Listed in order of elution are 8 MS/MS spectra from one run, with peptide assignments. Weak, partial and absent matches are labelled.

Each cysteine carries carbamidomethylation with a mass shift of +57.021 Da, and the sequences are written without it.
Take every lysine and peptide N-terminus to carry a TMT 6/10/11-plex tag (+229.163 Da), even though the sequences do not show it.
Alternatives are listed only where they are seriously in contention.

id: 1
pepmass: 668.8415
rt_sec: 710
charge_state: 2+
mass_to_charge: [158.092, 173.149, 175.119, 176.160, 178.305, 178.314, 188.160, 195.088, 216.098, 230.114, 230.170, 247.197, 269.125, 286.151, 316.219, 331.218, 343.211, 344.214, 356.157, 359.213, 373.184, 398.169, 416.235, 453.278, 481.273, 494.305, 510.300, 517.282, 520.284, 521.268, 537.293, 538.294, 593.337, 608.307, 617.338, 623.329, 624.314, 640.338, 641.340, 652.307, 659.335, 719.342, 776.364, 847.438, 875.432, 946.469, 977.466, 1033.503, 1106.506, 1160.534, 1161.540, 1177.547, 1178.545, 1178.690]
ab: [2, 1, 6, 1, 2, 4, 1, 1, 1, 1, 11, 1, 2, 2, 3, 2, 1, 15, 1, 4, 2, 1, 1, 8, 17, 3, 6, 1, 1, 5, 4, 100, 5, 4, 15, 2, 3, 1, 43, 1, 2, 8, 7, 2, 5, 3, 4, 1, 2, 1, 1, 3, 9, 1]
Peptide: EGTSDGVASQR via the M+1 peak [very strong, 99%]
Labelled peaks: 158.092 (y1-NH3) | 175.119 (y1) | 230.170 (whole tag) | 286.151 (y2-NH3) | 331.218 (a1) | 359.213 (b1) | 373.184 (y3-NH3) | 416.235 (b2) | 517.282 (b3) | 617.338 (y6) | 659.335 (parent-H2O++) | 719.342 (b5) | 776.364 (b6) | 847.438 (a7) | 875.432 (b7) | 946.469 (b8) | 977.466 (y10) | 1033.503 (b9)

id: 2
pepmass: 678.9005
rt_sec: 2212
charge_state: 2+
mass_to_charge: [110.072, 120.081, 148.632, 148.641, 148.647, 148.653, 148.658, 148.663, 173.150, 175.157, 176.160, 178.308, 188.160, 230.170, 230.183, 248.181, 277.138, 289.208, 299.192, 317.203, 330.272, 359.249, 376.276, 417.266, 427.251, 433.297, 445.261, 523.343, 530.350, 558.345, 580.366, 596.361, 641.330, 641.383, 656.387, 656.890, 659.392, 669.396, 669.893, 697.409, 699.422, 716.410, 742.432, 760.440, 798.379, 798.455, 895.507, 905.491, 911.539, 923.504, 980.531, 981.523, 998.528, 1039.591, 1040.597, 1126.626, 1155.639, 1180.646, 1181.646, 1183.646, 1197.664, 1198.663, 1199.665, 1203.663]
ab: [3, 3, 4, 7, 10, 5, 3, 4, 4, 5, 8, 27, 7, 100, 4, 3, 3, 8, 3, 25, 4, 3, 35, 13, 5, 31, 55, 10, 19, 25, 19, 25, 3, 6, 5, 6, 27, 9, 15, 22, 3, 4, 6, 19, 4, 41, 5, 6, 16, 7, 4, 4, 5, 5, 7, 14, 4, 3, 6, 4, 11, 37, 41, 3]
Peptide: SQITTYGK via the M+1 peak [very strong, 99%]
Labelled peaks: 230.170 (whole tag) | 289.208 (a1) | 317.203 (b1) | 359.249 (y1-NH3) | 376.276 (y1) | 417.266 (a2) | 427.251 (b2-H2O) | 433.297 (y2) | 445.261 (b2) | 530.350 (a3) | 558.345 (b3) | 596.361 (y3) | 641.383 (b4-H2O) | 659.392 (b4) | 669.396 (parent-H2O++) | 669.893 (parent-NH3++) | 697.409 (y4) | 742.432 (b5-H2O) | 760.440 (b5) | 798.455 (y5) | 895.507 (a6) | 905.491 (b6-H2O) | 911.539 (y6) | 923.504 (b6) | 980.531 (b7) | 1039.591 (y7) | 1040.597 (y7 isotope)

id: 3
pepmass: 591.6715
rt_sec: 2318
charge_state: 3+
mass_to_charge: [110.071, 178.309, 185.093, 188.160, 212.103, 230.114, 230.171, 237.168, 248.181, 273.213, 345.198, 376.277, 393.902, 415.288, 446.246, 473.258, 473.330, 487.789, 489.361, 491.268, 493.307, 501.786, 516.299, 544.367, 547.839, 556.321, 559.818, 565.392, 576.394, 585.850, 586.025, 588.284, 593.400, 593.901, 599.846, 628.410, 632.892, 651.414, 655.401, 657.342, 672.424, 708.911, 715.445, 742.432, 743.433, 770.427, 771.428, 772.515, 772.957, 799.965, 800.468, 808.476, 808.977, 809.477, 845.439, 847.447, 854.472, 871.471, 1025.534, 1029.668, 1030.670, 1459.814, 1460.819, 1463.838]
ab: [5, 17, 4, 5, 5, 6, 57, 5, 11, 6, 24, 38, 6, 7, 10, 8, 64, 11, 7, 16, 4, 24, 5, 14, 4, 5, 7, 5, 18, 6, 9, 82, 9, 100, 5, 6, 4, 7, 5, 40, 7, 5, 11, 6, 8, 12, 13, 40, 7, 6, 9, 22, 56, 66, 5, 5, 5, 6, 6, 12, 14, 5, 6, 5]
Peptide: DTPNLTTQQAPK via the M+1 peak [very strong, 99%]
Labelled peaks: 230.171 (whole tag) | 237.168 (y2++) | 345.198 (b1) | 376.277 (y1) | 446.246 (b2) | 473.330 (y2) | 544.367 (y3) | 655.401 (y4-NH3) | 657.342 (b4) | 672.424 (y4) | 742.432 (a5) | 743.433 (a5 isotope) | 770.427 (b5) | 771.428 (b5 isotope) | 871.471 (b6)

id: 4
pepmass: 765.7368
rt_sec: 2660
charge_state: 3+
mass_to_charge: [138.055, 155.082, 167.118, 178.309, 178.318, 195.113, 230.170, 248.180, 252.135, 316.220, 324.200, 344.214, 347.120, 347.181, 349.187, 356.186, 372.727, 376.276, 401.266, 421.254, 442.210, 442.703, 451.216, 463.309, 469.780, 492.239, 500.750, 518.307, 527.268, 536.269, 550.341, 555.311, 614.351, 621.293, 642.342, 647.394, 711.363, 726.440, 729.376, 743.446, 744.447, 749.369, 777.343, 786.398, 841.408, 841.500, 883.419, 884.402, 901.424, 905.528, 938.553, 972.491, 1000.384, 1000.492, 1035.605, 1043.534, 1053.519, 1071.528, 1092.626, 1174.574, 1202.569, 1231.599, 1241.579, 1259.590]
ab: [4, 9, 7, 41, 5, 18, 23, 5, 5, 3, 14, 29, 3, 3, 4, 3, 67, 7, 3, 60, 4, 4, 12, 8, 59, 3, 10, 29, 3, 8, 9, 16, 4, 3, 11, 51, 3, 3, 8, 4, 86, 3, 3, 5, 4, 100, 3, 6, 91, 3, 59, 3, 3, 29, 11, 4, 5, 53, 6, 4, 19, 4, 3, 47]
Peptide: NPNSSGDVAMGPPPPPSSK via the M+1 peak [very strong, 99%]
Labelled peaks: 155.082 (internal GP) | 167.118 (internal PP-CO) | 195.113 (internal PP) | 230.170 (whole tag) | 252.135 (internal GPP) | 316.220 (a1) | 324.200 (y4++) | 344.214 (b1) | 347.120 (internal SSGD) | 349.187 (internal GPPP) | 372.727 (y5++) | 376.276 (y1) | 421.254 (y6++) | 463.309 (y2) | 469.780 (y7++) | 518.307 (y8++) | 550.341 (y3) | 555.311 (b3) | 614.351 (a4) | 642.342 (b4) | 647.394 (y4) | 711.363 (b5-H2O) | 726.440 (y5-H2O) | 729.376 (b5) | 744.447 (y5) | 786.398 (b6) | 841.500 (y6) | 883.419 (b7-H2O) | 884.402 (b7-NH3) | 901.424 (b7) | 938.553 (y7) | 972.491 (a8) | 1000.492 (b8) | 1035.605 (y8) | 1043.534 (a9) | 1053.519 (b9-H2O) | 1071.528 (b9) | 1092.626 (y9) | 1174.574 (a10) | 1202.569 (b10) | 1231.599 (a11) | 1241.579 (b11-H2O) | 1259.590 (b11)

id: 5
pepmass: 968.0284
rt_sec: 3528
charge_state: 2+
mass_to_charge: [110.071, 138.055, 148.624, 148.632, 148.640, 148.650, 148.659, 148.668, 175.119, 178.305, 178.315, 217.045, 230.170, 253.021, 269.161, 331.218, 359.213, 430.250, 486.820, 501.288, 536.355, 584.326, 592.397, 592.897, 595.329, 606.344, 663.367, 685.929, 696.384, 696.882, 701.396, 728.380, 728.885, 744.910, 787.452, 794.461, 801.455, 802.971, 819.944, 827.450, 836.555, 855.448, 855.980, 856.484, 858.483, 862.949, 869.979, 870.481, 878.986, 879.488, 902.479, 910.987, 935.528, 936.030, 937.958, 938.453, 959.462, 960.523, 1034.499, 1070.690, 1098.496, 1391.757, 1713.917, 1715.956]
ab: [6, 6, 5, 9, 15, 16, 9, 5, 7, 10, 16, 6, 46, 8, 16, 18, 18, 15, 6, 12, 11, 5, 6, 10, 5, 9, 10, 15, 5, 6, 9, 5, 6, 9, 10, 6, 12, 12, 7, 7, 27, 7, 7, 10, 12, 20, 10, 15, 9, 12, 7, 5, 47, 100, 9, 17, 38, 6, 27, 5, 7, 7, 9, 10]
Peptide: EAAM(ox)ATYDKPIHI via the M+1 peak [moderate, 65%]
Labelled peaks: 110.071 (immonium H) | 230.170 (whole tag) | 269.161 (y2) | 331.218 (a1) | 359.213 (b1) | 430.250 (b2) | 501.288 (b3) | 584.326 (b4-CH4SO) | 728.380 (b9++) | 728.885 (b9++ isotope) | 836.555 (y5) | 935.528 (parent-CH4SO++) | 936.030 (parent-CH4SO++ isotope) | 1034.499 (b8-CH4SO) | 1098.496 (b8) | 1391.757 (b9-CH4SO)

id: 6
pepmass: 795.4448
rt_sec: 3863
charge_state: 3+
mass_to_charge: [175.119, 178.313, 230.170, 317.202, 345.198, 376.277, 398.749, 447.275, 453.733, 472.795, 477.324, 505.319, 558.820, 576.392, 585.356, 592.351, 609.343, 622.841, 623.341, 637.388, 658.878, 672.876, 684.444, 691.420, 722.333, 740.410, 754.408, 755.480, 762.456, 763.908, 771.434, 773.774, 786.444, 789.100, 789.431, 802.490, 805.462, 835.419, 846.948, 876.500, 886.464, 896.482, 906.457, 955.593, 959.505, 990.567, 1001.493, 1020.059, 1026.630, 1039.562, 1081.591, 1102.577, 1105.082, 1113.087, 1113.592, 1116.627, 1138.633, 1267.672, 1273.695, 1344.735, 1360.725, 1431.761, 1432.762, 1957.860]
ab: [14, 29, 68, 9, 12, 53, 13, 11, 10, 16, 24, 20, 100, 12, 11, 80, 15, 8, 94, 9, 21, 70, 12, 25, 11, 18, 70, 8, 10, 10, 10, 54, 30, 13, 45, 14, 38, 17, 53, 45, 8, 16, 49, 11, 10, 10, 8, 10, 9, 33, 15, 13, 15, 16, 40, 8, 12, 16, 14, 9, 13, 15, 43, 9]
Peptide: DLKEGDEVYANVSEK via the M+1 peak [strong, 90%]
Labelled peaks: 230.170 (whole tag) | 317.202 (a1) | 345.198 (b1) | 376.277 (y1) | 472.795 (b4++) | 505.319 (y2) | 558.820 (b6++) | 592.351 (y3) | 623.341 (b7++) | 672.876 (b8++) | 691.420 (y4) | 754.408 (b9++) | 789.100 (parent-H2O+++) | 789.431 (parent-NH3+++) | 805.462 (y5) | 846.948 (b11++) | 876.500 (y6) | 896.482 (b12++) | 1020.059 (y14++) | 1039.562 (y7) | 1116.627 (b6) | 1138.633 (y8) | 1267.672 (y9) | 1344.735 (b8)

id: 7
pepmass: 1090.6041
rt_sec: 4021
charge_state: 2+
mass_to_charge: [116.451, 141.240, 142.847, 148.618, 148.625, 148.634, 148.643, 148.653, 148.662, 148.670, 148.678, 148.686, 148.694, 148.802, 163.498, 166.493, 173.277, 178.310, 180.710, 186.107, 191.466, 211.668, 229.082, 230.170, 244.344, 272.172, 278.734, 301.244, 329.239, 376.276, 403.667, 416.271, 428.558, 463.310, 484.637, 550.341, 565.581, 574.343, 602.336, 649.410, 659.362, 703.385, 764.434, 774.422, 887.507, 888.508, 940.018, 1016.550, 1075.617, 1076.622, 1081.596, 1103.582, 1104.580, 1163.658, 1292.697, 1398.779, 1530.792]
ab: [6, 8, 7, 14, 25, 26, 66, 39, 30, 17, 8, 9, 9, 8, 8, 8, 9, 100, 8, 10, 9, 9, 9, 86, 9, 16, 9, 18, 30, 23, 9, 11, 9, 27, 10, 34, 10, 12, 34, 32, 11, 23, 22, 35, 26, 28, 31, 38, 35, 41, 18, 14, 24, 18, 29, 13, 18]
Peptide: VSGETAIESPTIDVSSK via the M+2 peak [very strong, 99%]
Labelled peaks: 230.170 (whole tag) | 301.244 (a1) | 329.239 (b1) | 376.276 (y1) | 416.271 (b2) | 463.310 (y2) | 550.341 (y3) | 574.343 (a4) | 602.336 (b4) | 649.410 (y4) | 703.385 (b5) | 764.434 (y5) | 774.422 (b6) | 887.507 (b7) | 888.508 (b7 isotope) | 1016.550 (b8) | 1075.617 (y8) | 1076.622 (y8 isotope) | 1103.582 (b9) | 1104.580 (b9 isotope)

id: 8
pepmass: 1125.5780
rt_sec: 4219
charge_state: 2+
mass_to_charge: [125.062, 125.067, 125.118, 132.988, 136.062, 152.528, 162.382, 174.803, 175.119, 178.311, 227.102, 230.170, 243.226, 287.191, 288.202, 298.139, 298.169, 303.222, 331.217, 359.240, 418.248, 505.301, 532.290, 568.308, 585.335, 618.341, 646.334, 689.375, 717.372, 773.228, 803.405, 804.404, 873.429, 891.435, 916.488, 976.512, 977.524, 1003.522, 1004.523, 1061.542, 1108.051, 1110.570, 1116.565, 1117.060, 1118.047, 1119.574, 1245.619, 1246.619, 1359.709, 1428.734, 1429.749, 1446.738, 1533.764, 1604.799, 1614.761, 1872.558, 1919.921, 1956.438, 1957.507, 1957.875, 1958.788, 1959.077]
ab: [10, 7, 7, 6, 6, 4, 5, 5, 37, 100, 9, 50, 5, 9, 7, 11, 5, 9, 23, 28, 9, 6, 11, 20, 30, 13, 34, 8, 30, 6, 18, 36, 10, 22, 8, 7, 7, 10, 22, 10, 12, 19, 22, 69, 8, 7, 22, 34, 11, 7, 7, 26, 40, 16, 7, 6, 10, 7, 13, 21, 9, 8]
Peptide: TSNNASSLGGQSISMPEALR via the M+1 peak [very strong, 99%]
Labelled peaks: 175.119 (y1) | 227.102 (internal PE) | 230.170 (whole tag) | 288.202 (y2) | 298.139 (internal PEA) | 303.222 (a1) | 331.217 (b1) | 359.240 (y3) | 418.248 (b2) | 532.290 (b3) | 568.308 (y5-NH3) | 585.335 (y5) | 618.341 (a4) | 646.334 (b4) | 689.375 (a5) | 717.372 (b5) | 803.405 (y7) | 804.404 (b6) | 873.429 (b7-H2O) | 891.435 (b7) | 916.488 (y8) | 1003.522 (y9) | 1004.523 (b8) | 1061.542 (b9) | 1116.565 (parent-NH3++) | 1117.060 (parent-NH3++ isotope) | 1245.619 (y12) | 1246.619 (b11) | 1428.734 (b13-H2O) | 1429.749 (b13-H2O isotope) | 1446.738 (b13) | 1533.764 (b14)

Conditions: Sample origin: Arabidopsis thaliana. Proteolysis was carried out with trypsin. The fragmentation method was HCD, and the measurements were made on Orbitrap Fusion Lumos.